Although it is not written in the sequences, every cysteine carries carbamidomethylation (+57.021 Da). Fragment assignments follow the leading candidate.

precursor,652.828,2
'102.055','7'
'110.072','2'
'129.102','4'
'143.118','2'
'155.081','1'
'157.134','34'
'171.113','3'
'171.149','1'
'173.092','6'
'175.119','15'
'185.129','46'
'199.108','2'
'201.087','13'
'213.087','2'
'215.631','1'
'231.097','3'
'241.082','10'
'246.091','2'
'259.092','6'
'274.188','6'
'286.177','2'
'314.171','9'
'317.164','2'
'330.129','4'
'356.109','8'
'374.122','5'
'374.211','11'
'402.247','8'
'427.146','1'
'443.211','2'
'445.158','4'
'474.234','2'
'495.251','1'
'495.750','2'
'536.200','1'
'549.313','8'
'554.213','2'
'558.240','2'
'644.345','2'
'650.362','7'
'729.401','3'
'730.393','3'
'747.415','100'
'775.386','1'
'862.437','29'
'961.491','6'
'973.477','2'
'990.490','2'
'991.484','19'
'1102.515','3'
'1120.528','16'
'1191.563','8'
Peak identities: 102.055 is imm E; 157.134 is a2; 171.113 is int PT-CO; 173.092 is int AE-CO; 175.119 is y1; 185.129 is b2; 199.108 is int PT; 201.087 is int AE; 213.087 is int DP; 231.097 is int EE-CO; 241.082 is int EE-H2O; 259.092 is int EE; 274.188 is y2; 286.177 is a3; 314.171 is b3; 330.129 is int AEE; 356.109 is int EED-H2O; 374.122 is int EED; 374.211 is y6²⁺; 402.247 is y3; 443.211 is b4; 445.158 is int AEED; 474.234 is int PTFQ; 549.313 is y4; 558.240 is b5; 650.362 is y5; 729.401 is y6-H2O; 730.393 is y6-NH3; 747.415 is y6; 862.437 is y7; 973.477 is y8-H2O; 991.484 is y8; 1102.515 is y9-H2O; 1120.528 is y9; 1191.563 is y10
Peptide: LAEEDPTFQVR
P(correct): 0.99
Theoretical neutral mass: 1303.6408 Da | Share of listed intensity explained: 92% | Protein: Elongation factor G (fusA, Q0RRS4) | Protein positions: 433-443 | Observed mass: 1303.641 Da | Residues the ladder does not order: none

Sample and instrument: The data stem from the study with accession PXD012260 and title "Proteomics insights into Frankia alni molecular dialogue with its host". The specimen is from Frankia alni ACN14a. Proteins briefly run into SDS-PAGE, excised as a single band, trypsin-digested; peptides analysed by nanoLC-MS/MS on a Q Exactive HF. Recorded for this sample: strain: ACN14a. The digestion used trypsin.